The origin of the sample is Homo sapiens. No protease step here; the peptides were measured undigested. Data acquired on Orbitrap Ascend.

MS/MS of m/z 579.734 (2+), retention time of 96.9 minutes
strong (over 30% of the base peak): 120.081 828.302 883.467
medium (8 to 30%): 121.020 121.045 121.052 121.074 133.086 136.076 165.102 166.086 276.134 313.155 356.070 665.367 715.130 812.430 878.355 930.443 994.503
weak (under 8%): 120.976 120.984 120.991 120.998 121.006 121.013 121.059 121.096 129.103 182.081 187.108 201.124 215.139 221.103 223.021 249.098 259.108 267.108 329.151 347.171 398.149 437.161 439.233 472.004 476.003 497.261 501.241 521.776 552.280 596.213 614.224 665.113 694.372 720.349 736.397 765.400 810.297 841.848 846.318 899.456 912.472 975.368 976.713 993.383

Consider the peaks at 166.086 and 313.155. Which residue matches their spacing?
For a gap of 147.069, the match is phenylalanine (F), with residue mass 147.068.

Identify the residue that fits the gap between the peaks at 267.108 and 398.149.
For a gap of 131.041, the match is methionine (M), with residue mass 131.040.

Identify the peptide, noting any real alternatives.
EHMTDMTFF [0.99]

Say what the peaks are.
120.081: immonium F
166.086: y1
249.098: b2-H2O
267.108: b2
313.155: y2
398.149: b3
596.213: b5-H2O
614.224: b5
828.302: b7-H2O
846.318: b7
975.368: b8-H2O
993.383: b8

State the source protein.
TBC1 domain family member 8B (TBC1D8B, Q0IIM8), residues 634 to 642.

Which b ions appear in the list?
b2, b3, b5, b7 and b8.

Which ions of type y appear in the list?
y1 and y2.